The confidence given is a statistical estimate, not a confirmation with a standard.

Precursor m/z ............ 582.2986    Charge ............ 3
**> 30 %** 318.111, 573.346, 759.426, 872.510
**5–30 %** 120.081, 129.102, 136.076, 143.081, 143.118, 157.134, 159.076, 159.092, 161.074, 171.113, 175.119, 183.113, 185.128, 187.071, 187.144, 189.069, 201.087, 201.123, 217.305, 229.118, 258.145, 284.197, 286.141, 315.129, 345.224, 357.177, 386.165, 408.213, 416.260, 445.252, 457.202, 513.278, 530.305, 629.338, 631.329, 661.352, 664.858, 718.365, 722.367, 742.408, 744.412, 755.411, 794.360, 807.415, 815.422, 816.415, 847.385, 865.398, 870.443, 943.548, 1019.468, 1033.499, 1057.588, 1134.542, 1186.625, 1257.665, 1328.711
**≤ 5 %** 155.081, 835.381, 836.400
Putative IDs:
1) MGEVAAENAIWGNVRK 99%
PTMs: none
Theoretical neutral mass: 1743.8726 Da
Precursor mass error: +0.8 ppm
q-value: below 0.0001
Protein match: Dihydrolipoyl dehydrogenase (lpdA, A0AAX1K1Q3)
Order not fixed by the main ion series: G12-K16
Annotated peaks:
y6	759.43
y5	573.35
y7	872.51
b3	318.11
b2	189.07
y1-H2O	129.10
y9	1057.59
y8	943.55
GE internal	187.07
GEV internal	286.14
y11	1257.67
AI internal	185.13
y10	1186.63
AAEN internal	386.17
immonium W	159.09
AEN internal	315.13
VA internal	171.11
EV-CO internal	201.12
y15++	807.42
VA-CO internal	143.12
GE-CO internal	159.08
y12	1328.71
AA internal	143.08
y12++	664.86
a2	161.07
AI-CO internal	157.13
y11++	629.34
AE internal	201.09
GEVA internal	357.18
EV internal	229.12

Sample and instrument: Sampled organism(s): Streptococcus mutans serotype C. The peptides come from proteins digested with trypsin. The mass spectrometer used for acquisition was Q Exactive HF.